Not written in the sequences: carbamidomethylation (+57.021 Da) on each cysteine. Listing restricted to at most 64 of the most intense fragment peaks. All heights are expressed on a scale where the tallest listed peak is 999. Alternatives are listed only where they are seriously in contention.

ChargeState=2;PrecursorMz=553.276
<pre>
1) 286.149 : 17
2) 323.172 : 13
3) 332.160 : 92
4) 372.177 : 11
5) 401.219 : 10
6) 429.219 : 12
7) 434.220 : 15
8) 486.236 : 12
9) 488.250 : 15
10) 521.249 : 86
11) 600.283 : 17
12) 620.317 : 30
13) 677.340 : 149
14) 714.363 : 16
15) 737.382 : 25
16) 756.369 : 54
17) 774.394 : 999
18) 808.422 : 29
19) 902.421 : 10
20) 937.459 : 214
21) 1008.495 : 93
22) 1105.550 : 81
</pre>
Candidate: PAYPGVSMQR [confident]
Modifications: none | Calculated mass: 1104.5386 Da | Matched intensity: 91% | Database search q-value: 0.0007 | Protein match: Phosphoglycerate kinase (pgk, B8H4J9) | Taxon: Caulobacter vibrioides
Fragment ions: 774.394 (y7); 937.459 (y8); 677.340 (y6); 1008.495 (y9); 332.160 (b3); 521.249 (y4); 1105.550 (prec); 620.317 (y5); 600.283 (internal-PGVSMQ); 286.149 (y2-17); 434.220 (y3); 429.219 (b4); 486.236 (b5); 401.219 (a4)

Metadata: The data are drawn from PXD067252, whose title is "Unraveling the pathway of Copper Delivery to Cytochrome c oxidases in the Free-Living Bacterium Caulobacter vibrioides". The sample was sourced from Caulobacter vibrioides NA1000. Sample details: strain: NA1000; material: whole cells. Protein cleavage by trypsin. The data come from timsTOF Pro.